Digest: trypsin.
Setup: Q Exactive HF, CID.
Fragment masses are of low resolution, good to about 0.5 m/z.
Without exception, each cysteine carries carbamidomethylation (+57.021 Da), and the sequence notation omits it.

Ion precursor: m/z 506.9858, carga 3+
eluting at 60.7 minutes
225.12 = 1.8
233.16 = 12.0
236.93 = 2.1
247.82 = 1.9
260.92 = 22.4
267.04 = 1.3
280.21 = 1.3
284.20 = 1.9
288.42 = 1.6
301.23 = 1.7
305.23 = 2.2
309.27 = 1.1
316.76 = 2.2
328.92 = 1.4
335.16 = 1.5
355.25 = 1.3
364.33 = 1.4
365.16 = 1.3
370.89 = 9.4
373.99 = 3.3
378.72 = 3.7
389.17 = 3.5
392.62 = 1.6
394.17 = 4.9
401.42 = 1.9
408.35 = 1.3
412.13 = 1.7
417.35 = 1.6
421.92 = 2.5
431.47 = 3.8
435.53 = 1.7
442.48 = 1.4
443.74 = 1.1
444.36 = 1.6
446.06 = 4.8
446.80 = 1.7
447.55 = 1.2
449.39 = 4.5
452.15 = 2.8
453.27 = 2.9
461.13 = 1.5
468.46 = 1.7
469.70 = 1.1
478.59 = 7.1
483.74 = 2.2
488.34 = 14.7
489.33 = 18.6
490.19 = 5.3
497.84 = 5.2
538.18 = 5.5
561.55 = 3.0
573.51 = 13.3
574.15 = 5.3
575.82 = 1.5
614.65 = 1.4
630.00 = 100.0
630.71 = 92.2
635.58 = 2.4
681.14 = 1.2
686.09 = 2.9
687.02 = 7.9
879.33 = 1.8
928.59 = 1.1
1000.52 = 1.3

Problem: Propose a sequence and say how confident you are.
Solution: FLLAFQAVKQLLK
How sure: 98%
Could also be: none found

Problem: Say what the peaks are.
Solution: 233.16 [a2], 260.92 [b2], 538.18 [y9++], 573.51 [y10++], 630.00 [y11++], 630.71 [b11++]

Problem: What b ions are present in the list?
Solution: b2 and b11.

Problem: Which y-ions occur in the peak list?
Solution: y9, y10 and y11.